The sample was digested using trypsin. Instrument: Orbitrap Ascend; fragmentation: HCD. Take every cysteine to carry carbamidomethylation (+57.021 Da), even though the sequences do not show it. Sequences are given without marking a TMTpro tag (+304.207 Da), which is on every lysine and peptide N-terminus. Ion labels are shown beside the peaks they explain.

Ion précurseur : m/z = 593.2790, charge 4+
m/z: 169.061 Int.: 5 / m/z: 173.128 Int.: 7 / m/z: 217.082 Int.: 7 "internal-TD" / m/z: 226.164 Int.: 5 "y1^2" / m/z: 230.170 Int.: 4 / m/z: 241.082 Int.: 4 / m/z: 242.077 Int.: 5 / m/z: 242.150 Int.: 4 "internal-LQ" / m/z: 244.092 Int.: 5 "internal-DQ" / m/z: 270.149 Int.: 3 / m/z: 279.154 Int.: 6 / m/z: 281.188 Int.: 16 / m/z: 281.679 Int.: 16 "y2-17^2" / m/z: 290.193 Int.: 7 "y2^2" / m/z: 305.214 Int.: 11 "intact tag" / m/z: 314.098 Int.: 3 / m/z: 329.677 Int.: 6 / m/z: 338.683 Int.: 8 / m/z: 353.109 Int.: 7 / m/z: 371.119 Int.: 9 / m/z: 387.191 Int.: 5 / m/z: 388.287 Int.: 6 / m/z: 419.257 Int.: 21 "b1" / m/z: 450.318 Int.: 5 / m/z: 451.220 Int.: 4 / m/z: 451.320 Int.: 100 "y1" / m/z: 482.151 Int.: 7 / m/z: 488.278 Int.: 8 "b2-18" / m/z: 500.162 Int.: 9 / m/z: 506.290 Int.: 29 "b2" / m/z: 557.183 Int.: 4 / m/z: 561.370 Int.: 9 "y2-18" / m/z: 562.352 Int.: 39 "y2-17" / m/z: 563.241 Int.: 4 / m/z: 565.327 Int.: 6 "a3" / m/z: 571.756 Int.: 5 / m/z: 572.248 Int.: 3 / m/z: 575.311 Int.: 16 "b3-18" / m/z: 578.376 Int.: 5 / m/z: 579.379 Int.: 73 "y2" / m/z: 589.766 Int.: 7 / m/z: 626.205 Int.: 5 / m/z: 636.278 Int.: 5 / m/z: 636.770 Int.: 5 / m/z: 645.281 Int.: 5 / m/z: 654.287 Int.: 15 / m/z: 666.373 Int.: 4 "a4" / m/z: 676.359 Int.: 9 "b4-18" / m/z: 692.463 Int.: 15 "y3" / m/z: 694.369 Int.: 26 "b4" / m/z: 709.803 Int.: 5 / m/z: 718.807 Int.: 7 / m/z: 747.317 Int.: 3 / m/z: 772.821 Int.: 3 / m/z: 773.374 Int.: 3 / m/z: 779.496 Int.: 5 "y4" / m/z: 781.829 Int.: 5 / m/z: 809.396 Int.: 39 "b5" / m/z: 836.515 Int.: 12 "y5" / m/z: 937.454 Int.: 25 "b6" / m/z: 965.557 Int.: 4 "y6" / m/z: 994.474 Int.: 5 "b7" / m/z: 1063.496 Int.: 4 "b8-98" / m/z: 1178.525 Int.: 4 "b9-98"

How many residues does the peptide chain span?
It has 16 residues.

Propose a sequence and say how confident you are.
NSSTDQGS(+79.97)DEEGSLQK (99%)

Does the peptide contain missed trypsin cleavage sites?
Zero.

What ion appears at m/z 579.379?
At m/z 579.379 the ion is y2, which denotes the last 2 residues (QK), charge 1+.